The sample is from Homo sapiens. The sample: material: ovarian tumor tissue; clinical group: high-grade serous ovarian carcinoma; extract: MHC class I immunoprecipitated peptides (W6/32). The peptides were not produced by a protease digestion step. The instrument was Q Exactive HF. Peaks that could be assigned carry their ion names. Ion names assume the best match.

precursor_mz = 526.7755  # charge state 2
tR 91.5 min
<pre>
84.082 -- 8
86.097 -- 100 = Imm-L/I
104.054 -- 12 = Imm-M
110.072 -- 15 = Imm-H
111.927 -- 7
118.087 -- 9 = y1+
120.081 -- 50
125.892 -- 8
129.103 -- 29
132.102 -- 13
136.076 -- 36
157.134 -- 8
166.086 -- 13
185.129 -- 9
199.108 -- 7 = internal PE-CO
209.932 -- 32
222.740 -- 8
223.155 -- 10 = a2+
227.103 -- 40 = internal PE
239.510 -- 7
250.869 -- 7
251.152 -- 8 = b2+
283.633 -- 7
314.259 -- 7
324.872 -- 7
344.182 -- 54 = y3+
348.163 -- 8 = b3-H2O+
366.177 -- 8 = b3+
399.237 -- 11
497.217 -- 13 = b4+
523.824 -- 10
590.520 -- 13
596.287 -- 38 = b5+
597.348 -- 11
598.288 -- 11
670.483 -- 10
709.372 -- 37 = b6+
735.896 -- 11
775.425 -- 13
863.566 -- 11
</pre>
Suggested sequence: HLDMVLPEV
Confidence: 99%
Mods: none
Theoretical neutral mass: 1051.5372 Da
Precursor error: -0.7 ppm
Share of listed intensity explained: 50%
Backbone bonds with an ion: 6 of 8
From protein: Inositol hexakisphosphate kinase 1 (IP6K1, Q92551)
Neutral mass: 1051.536 Da